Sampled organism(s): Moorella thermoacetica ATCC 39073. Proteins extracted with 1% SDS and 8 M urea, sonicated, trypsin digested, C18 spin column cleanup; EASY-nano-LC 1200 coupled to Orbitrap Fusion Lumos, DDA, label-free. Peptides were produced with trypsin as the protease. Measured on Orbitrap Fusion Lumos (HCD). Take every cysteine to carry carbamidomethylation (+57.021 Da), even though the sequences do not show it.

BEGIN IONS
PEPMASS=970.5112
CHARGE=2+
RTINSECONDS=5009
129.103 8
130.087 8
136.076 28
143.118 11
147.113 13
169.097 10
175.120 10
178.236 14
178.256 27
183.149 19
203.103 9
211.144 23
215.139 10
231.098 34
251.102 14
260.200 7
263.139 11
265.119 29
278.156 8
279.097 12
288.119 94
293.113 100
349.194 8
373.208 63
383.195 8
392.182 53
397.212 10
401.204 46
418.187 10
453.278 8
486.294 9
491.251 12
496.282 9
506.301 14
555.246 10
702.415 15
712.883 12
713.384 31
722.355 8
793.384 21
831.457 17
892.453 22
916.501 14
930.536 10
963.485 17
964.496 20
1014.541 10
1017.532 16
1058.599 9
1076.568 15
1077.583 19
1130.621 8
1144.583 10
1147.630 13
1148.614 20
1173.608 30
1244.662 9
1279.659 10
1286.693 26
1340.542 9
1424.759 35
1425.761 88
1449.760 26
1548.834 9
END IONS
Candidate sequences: {"YEVVYIDQVESNQIIK": "90%"}
Chemical formula: C88H138N20O29
Error: +7.2 ppm
Matched intensity: 30%
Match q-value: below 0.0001
Order not fixed by the main ion series: Y1-E2, D7-Q8, S11-I14
Fragment ions:
y1-H2O	129.103
y1-NH3	130.087
Y immonium	136.076
y1	147.113
y2	260.200
a2	265.119
b2	293.113
b3	392.182
b4	491.251
y6	702.415
y7	831.457
y8	930.536
y10	1173.608
y11	1286.693
y12	1449.760
y13	1548.834
Probably co-isolated: TEGIIPALESSHAVALAMK, 2+, precursor 969.52. Ions: b2 231.098, y2 278.156, b3 288.119, b4 401.204, y10 1014.541, y14 1424.759